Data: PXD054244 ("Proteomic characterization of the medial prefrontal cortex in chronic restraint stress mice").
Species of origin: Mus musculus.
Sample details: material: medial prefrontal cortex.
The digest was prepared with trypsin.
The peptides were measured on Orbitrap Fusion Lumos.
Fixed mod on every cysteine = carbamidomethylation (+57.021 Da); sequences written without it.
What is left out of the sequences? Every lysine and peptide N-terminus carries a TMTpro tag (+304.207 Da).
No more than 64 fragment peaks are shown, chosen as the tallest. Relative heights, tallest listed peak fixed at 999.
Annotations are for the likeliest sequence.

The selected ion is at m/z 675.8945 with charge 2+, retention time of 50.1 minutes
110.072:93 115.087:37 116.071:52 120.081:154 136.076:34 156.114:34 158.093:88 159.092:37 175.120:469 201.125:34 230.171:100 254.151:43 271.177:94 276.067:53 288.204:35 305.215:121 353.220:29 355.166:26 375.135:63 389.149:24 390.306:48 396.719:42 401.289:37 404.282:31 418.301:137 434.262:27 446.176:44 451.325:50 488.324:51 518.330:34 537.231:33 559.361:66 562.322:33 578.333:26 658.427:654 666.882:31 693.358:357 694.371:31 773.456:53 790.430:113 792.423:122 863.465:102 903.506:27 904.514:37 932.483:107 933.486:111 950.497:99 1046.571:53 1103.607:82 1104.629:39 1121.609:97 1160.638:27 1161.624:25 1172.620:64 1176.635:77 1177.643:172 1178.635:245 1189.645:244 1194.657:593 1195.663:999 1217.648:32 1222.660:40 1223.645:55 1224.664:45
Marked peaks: 658.427 -> y6; 175.120 -> y1; 693.358 -> b3; 418.301 -> b1; 792.423 -> b4; 305.215 -> tag ion; 933.486 -> y8; 932.483 -> b6-H2O; 863.465 -> b5; 950.497 -> b6; 271.177 -> y2-NH3; 158.093 -> y1-NH3; 559.361 -> y5; 375.135 -> int(CDV); 773.456 -> y7; 488.324 -> y4; 390.306 -> a1; 401.289 -> y3; 288.204 -> y2; 666.882 -> precursor-H2O^2; 578.333 -> b2
Sequence: LCDVASLLR
Confidence in the match: 0.99
Other possibilities: n/a
Error: +6.1 ppm; Share of listed intensity explained: 41%; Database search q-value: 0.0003; From protein: ELAV-like protein (Elavl2, B1AXZ5); Precursor neutral mass: 1349.774 Da; Stretches of unproven order: none